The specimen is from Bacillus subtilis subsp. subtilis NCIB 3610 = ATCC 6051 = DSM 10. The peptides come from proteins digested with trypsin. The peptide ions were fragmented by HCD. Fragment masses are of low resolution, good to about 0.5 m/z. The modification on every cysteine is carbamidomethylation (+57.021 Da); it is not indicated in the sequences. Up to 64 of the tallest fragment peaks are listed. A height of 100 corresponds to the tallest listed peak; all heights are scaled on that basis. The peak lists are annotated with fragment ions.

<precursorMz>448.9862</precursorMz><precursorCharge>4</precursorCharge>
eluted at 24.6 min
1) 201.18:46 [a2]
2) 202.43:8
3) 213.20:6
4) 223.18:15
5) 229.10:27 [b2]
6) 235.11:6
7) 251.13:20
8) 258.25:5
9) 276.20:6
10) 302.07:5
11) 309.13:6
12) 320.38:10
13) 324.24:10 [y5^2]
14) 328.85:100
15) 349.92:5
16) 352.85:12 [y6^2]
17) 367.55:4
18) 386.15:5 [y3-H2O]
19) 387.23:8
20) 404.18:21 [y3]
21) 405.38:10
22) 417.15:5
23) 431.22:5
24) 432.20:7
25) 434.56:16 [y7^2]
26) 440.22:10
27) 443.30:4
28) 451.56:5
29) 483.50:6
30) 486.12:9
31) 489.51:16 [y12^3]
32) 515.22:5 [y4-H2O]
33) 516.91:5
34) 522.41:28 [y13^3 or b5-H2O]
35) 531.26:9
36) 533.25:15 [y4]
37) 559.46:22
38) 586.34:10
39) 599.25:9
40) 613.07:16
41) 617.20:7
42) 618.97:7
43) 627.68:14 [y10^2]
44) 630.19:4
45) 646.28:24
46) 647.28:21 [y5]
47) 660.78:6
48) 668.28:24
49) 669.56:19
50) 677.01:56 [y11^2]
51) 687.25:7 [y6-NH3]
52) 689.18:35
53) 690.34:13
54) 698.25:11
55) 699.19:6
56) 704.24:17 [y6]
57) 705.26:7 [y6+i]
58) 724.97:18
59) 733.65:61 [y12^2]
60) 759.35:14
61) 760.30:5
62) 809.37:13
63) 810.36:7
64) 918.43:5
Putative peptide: VEVIVRDDYGNETRK, probability 99%
PTMs: none; Error: +2.3 ppm; Matched intensity: 41%; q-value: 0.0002; Protein: Bacillopeptidase F (bpr, P16397); Protein positions: 1407-1421; Taxon: Bacillus subtilis; Residues whose order the peaks leave open: V1-E2, R6-D8, T13-K15